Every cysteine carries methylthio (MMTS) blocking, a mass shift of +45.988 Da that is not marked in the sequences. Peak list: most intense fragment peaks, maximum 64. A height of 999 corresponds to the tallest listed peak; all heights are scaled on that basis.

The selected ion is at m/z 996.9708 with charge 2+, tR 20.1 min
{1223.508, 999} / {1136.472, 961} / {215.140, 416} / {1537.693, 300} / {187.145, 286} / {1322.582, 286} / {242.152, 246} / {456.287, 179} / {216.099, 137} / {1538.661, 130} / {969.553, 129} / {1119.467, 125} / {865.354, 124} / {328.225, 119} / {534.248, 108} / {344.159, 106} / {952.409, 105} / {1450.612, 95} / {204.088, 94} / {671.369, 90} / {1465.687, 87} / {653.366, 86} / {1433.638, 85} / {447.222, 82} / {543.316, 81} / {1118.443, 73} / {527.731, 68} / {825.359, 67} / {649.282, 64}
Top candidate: TIIQSQVSPSSSEDSNEGK (0.99)
Modifications: none
Molecular formula: C80H133N23O36
Calculated mass: 1991.9284 Da
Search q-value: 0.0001
From protein: Peroxisomal adenine nucleotide transporter 1 (ANT1, Q06497)
Protein's organism: Saccharomyces cerevisiae
Measured neutral mass: 1991.927 Da
Matched peaks:
{1223.508, 999} "y12" / {1136.472, 961} "y11" / {215.140, 416} "b2" / {1537.693, 300} "?" / {187.145, 286} "a2" / {1322.582, 286} "y13" / {242.152, 246} "internal IQ" / {456.287, 179} "b4" / {216.099, 137} "internal QS" / {1538.661, 130} "?" / {969.553, 129} "?" / {1119.467, 125} "?" / {865.354, 124} "y8" / {328.225, 119} "b3" / {534.248, 108} "y5" / {344.159, 106} "internal QSQ" / {952.409, 105} "?" / {1450.612, 95} "y14" / {204.088, 94} "?" / {671.369, 90} "b6" / {1465.687, 87} "?" / {653.366, 86} "b6-H2O" / {1433.638, 85} "?" / {447.222, 82} "y4" / {543.316, 81} "b5" / {1118.443, 73} "?" / {527.731, 68} "?" / {825.359, 67} "?" / {649.282, 64} "y6"

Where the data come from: The sample was taken from Saccharomyces cerevisiae. Experimental condition: material: mitochondria; method: Orbitrap Exploris 480, DDA positive mode. Digestion: trypsin.